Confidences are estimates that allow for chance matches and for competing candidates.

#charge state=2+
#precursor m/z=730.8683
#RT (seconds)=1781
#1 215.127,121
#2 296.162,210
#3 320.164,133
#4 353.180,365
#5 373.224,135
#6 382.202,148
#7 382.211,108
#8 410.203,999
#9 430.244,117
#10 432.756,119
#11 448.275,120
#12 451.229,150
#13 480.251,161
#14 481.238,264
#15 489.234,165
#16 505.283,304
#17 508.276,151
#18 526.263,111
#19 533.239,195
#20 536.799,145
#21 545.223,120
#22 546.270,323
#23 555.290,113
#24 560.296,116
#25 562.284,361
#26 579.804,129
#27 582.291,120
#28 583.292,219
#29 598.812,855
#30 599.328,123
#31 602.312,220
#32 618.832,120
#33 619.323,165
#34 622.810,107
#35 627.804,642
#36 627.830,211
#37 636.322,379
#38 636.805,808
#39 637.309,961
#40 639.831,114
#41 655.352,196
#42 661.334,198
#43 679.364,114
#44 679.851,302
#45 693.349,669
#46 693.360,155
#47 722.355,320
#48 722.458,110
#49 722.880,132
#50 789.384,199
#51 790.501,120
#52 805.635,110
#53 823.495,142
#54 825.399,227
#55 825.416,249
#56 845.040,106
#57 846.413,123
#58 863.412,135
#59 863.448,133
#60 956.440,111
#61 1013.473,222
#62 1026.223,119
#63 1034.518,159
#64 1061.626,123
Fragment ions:
296.16	b3
320.16	y3
353.18	b4
373.22	int(KML)
382.21	a5
410.20	b5
481.24	b6
505.28	y5
526.26	y10++
546.27	y11-NH3++
562.28	b12-H2O++
582.29	b7
583.29	y12++
627.80	b13-H2O++
636.32	y6
636.81	b13++
637.31	b13++ iso1
639.83	y13++
693.35	b14++
693.36	b8-NH3
722.36	precursor-NH3++
825.42	b9
956.44	b10
1013.47	b11
1034.52	y10-NH3
Peptide: [Gln->pyro-Glu]-QALGGATKDMGKMLG
Probability: 99%
Modified residues: cyclisation to pyroglutamate on the N-terminus
Monoisotopic mass: 1459.7163 Da
Precursor error: +3.9 ppm
Cleavages seen: 12 of 14
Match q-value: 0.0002
Precursor neutral mass: 1459.722 Da
Order taken from the database: Q1-A2, K8-D9

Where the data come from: Species: Mus musculus. Experimental condition: material: cerebellum; extract: endogenous peptide extract. Undigested sample; no protease applied. Data were collected on timsTOF HT.